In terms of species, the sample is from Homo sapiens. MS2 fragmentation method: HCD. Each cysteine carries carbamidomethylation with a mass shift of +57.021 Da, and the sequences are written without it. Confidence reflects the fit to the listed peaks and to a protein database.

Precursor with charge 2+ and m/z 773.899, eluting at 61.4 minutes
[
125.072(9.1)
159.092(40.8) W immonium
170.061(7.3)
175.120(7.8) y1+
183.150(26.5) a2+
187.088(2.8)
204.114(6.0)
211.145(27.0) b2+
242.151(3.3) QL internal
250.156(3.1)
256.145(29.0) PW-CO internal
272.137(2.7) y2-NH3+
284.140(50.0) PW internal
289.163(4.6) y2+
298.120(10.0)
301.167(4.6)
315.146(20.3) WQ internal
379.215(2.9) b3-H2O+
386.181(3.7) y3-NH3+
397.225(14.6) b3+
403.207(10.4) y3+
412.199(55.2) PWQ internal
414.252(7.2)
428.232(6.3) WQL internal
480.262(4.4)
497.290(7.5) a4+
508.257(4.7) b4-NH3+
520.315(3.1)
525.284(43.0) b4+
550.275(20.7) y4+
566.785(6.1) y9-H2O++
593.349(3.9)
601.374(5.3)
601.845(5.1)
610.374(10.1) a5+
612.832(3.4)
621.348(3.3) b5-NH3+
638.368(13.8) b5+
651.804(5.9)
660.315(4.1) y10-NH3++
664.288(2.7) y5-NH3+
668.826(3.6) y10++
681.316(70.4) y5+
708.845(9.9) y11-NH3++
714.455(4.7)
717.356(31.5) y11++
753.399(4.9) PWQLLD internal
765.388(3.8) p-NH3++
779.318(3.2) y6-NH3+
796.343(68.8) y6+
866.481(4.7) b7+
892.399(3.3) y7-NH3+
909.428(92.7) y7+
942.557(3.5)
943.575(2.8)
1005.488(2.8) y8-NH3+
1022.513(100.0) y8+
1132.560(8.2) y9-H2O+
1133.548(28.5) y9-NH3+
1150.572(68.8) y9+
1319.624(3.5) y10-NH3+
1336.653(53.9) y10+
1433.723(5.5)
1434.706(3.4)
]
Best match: LPWQLLDMFNNR, probability 0.99
Mods: none
Formula: C71H107N19O18S
Theoretical neutral mass: 1545.7762 Da
Explained intensity: 91%
Bonds covered: 11 of 11
Taxon: Homo sapiens
Neutral mass: 1545.783 Da